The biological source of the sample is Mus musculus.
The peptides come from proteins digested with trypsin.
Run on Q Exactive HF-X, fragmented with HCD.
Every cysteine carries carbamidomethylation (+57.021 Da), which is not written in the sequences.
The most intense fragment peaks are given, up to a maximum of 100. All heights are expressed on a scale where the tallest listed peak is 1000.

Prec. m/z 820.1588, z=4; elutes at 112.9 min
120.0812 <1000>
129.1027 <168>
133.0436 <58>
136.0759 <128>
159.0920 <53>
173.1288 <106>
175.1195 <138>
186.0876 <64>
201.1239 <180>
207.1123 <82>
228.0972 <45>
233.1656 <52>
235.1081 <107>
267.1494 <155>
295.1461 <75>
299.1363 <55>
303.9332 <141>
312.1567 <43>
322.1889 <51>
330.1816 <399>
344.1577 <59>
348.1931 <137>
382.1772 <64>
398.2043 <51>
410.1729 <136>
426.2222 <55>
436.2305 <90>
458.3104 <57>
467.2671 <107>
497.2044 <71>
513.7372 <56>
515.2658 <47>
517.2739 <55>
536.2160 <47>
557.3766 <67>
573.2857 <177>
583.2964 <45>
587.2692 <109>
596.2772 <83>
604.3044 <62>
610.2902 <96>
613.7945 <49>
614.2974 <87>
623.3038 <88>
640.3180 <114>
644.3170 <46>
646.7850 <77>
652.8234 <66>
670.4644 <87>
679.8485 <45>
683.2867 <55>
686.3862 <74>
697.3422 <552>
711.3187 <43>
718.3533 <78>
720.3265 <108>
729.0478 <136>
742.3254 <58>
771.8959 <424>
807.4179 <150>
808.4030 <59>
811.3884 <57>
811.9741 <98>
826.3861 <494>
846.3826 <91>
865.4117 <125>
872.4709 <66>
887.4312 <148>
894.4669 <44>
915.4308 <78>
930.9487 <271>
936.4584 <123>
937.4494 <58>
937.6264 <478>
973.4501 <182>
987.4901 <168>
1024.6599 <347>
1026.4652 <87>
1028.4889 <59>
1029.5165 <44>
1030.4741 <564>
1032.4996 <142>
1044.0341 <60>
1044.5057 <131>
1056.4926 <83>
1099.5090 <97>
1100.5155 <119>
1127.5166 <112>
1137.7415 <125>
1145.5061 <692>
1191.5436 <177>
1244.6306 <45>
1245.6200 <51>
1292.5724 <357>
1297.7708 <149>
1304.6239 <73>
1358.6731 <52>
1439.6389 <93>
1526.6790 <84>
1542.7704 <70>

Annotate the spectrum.
175.12: y1, 426.22: y3, 573.29: y4, 686.39: y5, 872.47: y7, 1032.50: y8, 1358.67: y11, 679.85: y11^2, 1542.77: y13, 771.90: y13^2, 807.42: y14^2, 887.43: y15^2, 930.95: y16^2, 987.49: y17^2, 1044.03: y18^2, 846.38: b8, 1191.54: b11, 596.28: b11^2, 1304.62: b12, 652.82: b12^2, 1026.47: b10-H2O, 513.74: b10-H2O^2, 587.27: b11-H2O^2, 644.32: b12-NH3^2, 299.14: int. PSN, 398.20: int. PSNV, 120.08: Imm-F, 133.04: Imm-C(cam)

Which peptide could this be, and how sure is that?
* KANGSLCDPTFILSCAPSNVICSVIFHNR	high
Apparently also in the isolation window: ISFFDGFEGGFNFR, charge 2, m/z 820.38; its peaks: 201.12: b2, 322.19: y2, 348.19: b3, 436.23: y3, 583.30: y4, 610.29: b5, 640.32: y5, 697.34: y6, 826.39: y7, 973.45: y8, 1030.47: y9, 1145.51: y10, 1292.57: y11, 1439.64: y12, 1526.68: y13